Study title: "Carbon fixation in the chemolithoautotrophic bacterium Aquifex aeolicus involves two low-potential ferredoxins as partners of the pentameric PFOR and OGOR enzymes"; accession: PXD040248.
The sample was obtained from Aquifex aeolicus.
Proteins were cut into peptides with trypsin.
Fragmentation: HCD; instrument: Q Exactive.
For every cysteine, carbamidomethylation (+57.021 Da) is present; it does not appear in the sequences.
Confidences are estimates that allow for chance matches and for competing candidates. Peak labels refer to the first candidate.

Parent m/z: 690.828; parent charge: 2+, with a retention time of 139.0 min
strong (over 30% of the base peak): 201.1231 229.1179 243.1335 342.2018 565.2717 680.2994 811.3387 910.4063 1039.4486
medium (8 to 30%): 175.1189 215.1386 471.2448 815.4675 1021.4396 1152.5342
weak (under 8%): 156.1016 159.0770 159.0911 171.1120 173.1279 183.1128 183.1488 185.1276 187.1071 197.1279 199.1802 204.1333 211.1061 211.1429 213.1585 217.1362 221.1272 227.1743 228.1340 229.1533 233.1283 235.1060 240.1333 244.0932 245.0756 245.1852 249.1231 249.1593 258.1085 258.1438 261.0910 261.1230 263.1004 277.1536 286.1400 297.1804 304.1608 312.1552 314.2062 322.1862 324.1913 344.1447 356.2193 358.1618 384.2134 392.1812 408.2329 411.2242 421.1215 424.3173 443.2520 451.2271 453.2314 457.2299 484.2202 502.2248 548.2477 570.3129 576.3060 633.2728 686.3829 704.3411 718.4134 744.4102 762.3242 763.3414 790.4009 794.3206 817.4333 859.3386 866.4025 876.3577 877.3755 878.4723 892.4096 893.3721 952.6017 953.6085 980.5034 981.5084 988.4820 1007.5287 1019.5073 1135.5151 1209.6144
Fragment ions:
175.1189: y1
199.1802: int(LL-CO)
201.1231: a2
211.1061: b2-H2O
215.1386: int(LE-CO)
227.1743: int(LL)
229.1179: b2
243.1335: int(LE)
304.1608: y2
314.2062: a3
324.1913: b3-H2O
342.2018: b3
356.2193: int(LLE)
443.2520: a4
451.2271: y3
453.2314: b4-H2O
471.2448: b4
548.2477: y4-NH3
565.2717: y4
570.3129: b5
680.2994: y5
811.3387: y6
893.3721: y7-NH3
910.4063: y7
1021.4396: y8-H2O
1039.4486: y8
1135.5151: y9-NH3
1152.5342: y9
Suggested sequence: DLLEVMDNFER
Chance of being right: 99%
Monoisotopic mass: 1379.6391 Da
Backbone bonds with an ion: 9 of 10
Protein: Protein GrpE (grpE, O66745)
Neutral mass: 1379.641 Da
Peptide ends: one end was not made by the enzyme
Residues whose order the peaks leave open: D1-L2